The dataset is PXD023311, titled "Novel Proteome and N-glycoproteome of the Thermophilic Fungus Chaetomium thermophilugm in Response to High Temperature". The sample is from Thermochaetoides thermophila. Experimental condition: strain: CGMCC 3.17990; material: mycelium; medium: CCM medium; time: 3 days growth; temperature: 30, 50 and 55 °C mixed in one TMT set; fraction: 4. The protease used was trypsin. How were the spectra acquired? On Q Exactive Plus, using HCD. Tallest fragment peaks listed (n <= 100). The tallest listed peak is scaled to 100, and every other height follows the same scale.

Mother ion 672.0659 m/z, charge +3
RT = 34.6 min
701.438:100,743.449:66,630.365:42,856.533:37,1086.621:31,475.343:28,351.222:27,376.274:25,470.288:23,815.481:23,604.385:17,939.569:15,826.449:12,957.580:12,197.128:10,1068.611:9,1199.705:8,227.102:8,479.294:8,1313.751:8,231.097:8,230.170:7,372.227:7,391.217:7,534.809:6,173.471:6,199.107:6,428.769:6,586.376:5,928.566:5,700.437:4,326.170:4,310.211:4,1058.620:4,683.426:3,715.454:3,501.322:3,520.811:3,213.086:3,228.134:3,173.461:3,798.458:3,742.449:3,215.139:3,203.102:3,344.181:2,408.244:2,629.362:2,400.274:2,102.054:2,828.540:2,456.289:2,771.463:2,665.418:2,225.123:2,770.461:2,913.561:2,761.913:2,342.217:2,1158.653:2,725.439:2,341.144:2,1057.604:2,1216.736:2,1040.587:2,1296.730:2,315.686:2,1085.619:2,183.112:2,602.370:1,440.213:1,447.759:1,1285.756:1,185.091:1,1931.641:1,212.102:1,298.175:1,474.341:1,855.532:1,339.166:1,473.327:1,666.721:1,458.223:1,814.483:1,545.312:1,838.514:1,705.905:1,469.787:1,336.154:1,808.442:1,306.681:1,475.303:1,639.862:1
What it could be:
- (tmt)-GLTELLTELNPEVK(tmt) (0.99)
Modified residues: a TMT 6/10/11-plex tag on the N-terminus and a TMT 6/10/11-plex tag on K14; Precursor error: -0.2 ppm; Share of listed intensity explained: 81%; Bond coverage: 12 of 13; Protein match: NEDD8-activating enzyme E1 regulatory subunit (CTHT_0033830, G0S5W2); Residues: 100-113; Measured neutral mass: 2013.176 Da; Residues the ladder does not order: G1-L2
Assigned peaks: imm E (102.054); int. LT-H2O (197.128); int. PE-CO (199.107); int. TE-CO (203.102); int. NP (212.102); int. TE-H2O (213.086); int. LT (215.139); int. PE (227.102); int. LN (228.134); cleaved tag (230.170); int. TE (231.097); int. PEV (326.170); int. NPE (341.144); y4-H2O^2+ (342.217); int. LTE (344.181); y4^2+ (351.222); y1 (376.274); b2 (400.274); y5^2+ (408.244); int. NPEV (440.213); int. TELN (458.223); a3 (473.327); y2 (475.343); b3 (501.322); y3-H2O (586.376); a4 (602.370); y3 (604.385); b4 (630.365); y4-H2O (683.426); y4 (701.438); a5 (715.454); b5-H2O (725.439); b5 (743.449); y5-NH3 (798.458); y5 (815.481); a6 (828.540); b6-H2O (838.514); b6 (856.533); y6 (928.566); b7-H2O (939.569); b7 (957.580); y7-NH3 (1040.587); y7 (1057.604); a8 (1058.620); b8-H2O (1068.611); b8 (1086.621); y8 (1158.653); b9 (1199.705); a10 (1285.756); b10-NH3 (1296.730); b10 (1313.751)